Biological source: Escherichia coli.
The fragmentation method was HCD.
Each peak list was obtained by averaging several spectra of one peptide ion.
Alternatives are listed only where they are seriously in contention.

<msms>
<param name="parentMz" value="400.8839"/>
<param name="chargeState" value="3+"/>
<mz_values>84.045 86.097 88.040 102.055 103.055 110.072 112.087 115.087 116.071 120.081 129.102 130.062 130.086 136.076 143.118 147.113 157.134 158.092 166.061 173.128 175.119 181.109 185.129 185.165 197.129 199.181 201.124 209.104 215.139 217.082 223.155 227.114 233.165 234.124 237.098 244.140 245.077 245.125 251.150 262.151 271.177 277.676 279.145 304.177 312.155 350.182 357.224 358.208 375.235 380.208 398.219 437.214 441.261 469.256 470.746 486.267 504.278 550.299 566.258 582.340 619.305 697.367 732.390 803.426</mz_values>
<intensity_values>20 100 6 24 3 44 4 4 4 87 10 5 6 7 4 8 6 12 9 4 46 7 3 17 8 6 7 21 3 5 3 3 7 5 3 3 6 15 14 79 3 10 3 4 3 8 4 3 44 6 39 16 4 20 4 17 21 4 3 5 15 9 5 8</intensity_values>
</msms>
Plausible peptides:
- FIHALDELSR, probability 99%
Chemical formula: C54H85N15O16 | Monoisotopic mass: 1199.6299 Da | Cleavages seen: 8 of 9 | Order taken from the database: F1-I2
Fragment ions:
immonium L/I	86.097
immonium F	120.081
y2+	262.151
y1+	175.119
y3+	375.235
immonium H	110.072
b3+	398.219
immonium E	102.055
int HA	209.104
y4+	504.278
immonium E-H2O	84.045
b4+	469.256
y4-H2O+	486.267
int HALD	437.214
y5+	619.305
y2-NH3+	245.125
int IH	251.150
y1-NH3+	158.092
b6+	697.367
y7+	803.426
a2+	233.165
int LS	201.124
int HA-CO	181.109
int AL-CO	157.134
b3-H2O+	380.208
int DE	245.077
immonium D	88.040
int DE-CO	217.082
b5+	582.340
y6+	732.390
immonium R-NH3	112.087
a4+	441.261
y3-H2O+	357.224
y8++	470.746
int LS-CO	173.128
int IH-CO	223.155
y2-H2O+	244.140
y3-NH3+	358.208
int AL	185.129